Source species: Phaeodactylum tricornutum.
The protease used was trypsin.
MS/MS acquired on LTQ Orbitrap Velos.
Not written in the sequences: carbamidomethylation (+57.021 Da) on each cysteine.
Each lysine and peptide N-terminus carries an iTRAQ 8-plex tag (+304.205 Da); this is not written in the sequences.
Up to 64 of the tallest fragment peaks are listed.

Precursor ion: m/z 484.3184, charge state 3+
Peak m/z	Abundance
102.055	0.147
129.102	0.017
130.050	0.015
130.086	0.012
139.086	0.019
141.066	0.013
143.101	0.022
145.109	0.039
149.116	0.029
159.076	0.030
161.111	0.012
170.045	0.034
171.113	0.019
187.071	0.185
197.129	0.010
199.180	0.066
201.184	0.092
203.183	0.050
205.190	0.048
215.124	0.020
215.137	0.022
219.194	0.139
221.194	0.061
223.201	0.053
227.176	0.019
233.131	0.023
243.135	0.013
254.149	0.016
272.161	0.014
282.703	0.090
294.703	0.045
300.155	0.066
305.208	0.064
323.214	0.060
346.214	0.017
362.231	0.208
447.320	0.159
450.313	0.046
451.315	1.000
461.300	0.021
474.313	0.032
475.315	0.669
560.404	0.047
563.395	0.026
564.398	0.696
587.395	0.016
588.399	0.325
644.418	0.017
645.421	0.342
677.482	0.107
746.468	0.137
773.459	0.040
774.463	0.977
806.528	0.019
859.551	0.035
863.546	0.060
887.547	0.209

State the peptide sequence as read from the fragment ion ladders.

Neutral precursor mass: 1449.933 Da, from m/z 484.3184 at charge 3+.

y series read C-terminus first; origin at water plus a proton (19.018):
y1 451.315: +432.297 = K(+304.21)
y2 564.398: +113.083 = L/I
y3 677.482: +113.084 = L/I
y4 806.528: +129.046 = E
y5 863.546: +57.018 = G
MH+ minus the last y ion: 587.39 = an open gap

b series from the N-terminal end, starting value H+ (1.007):
b1 362.231: +361.224 = G with the terminal +304.21
b2 475.315: +113.084 = L/I
b3 588.399: +113.084 = L/I
b4 645.421: +57.022 = G
b5 774.463: +129.042 = E
b6 887.547: +113.084 = L/I
Gap between the last b ion and the whole peptide (MH+, less water): 545.38 = a gap consistent with K(+304.21) + L/I

The sequence assigned to this spectrum is GLIGEIIK, and its computed mass is 1449.938 Da. Telling L from I takes more than these masses.

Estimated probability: 99%
Peak labels:
m/z 102.055: Imm-E
m/z 159.076: int. GE-CO
m/z 171.113: int. IG
m/z 187.071: int. GE
m/z 199.180: int. LI-CO
m/z 227.176: int. LI
m/z 282.703: y2++
m/z 300.155: int. IGE
m/z 362.231: b1
m/z 447.320: a2
m/z 451.315: y1
m/z 475.315: b2
m/z 560.404: a3
m/z 564.398: y2
m/z 588.399: b3
m/z 645.421: b4
m/z 677.482: y3
m/z 746.468: a5
m/z 774.463: b5
m/z 806.528: y4
m/z 859.551: a6
m/z 863.546: y5
m/z 887.547: b6